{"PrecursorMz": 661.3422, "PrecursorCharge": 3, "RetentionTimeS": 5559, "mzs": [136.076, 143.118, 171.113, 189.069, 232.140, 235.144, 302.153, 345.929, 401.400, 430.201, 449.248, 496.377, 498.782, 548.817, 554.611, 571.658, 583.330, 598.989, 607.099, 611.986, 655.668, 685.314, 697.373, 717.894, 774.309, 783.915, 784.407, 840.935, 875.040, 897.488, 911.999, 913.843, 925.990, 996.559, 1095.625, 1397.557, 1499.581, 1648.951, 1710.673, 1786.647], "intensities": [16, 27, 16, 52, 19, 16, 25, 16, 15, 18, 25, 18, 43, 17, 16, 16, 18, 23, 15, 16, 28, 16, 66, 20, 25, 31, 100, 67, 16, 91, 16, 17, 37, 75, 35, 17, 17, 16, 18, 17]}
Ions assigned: 232.14 -> y(2), 583.33 -> y(5), 697.37 -> y(7), 784.41 -> y(8), 897.49 -> y(9), 449.25 -> y(9)^2, 996.56 -> y(10), 498.78 -> y(10)^2, 1095.63 -> y(11), 783.92 -> y(15)^2, 840.94 -> y(16)^2, 925.99 -> y(18)^2, 189.07 -> b(2), 302.15 -> b(3), 774.31 -> b(7), 717.89 -> y(14)-NH3^2, 655.67 -> prec-NH3^3, 143.12 -> internal GL-CO, 171.11 -> internal GL
Matches:
- MGLNDQDIVVLSGGHTLGR, 0.99
Modifications: none | Formula: C83H140N26O28S | Precursor mass error: -0.2 ppm | Backbone bonds with an ion: 12 of 18 | Residues whose order the peaks leave open: D5-D7, H15-L17, G18-R19

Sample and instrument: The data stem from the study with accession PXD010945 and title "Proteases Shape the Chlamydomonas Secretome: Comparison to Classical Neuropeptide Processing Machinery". Organism: Chlamydomonas reinhardtii. Sample conditions: material: soluble secretome of mating gametes; extract: SDS-PAGE gel slice, tryptic digest. Digest: trypsin. Spectrometer: Orbitrap Fusion.